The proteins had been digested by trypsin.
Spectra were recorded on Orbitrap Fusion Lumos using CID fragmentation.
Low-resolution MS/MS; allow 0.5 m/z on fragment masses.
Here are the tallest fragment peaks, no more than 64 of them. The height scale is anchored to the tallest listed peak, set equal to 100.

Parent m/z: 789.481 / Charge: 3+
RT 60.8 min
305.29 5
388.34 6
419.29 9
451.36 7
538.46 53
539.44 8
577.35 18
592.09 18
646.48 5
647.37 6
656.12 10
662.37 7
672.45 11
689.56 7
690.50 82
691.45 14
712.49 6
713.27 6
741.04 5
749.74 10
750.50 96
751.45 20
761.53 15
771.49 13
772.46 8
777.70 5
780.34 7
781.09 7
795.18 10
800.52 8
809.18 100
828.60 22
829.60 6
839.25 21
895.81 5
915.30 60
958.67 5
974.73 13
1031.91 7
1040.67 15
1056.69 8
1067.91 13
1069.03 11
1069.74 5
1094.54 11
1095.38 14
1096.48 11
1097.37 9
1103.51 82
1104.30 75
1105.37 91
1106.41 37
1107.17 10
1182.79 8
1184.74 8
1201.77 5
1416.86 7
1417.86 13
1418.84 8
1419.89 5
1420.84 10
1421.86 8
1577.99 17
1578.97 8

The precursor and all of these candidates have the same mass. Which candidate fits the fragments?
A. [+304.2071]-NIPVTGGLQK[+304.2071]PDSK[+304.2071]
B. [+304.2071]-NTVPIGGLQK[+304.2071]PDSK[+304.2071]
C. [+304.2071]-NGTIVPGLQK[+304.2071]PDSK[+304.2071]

Option C.

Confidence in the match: 99%
Peak identities: b10(2+) at 809.18, y4 at 750.50, b4 at 690.50, b12(2+) at 915.30, y2 at 538.46, y10(2+) at 839.25, y4 iso1 at 751.45, b3 at 577.35, y9 at 1577.99, a5 at 761.53, b4 iso1 at 691.45, b5-18 at 771.49, y13(2+) at 974.73, b4-18 at 672.45, y6(2+) at 656.12, b1 at 419.29, b8 at 1056.69, y2 iso1 at 539.44, y5 at 1182.79, b9 at 1184.74, y9 iso1 at 1578.97, y1 at 451.36, y7(2+) at 712.49, y11(2+) at 895.81, b13(2+) at 958.67, y8(2+) at 741.04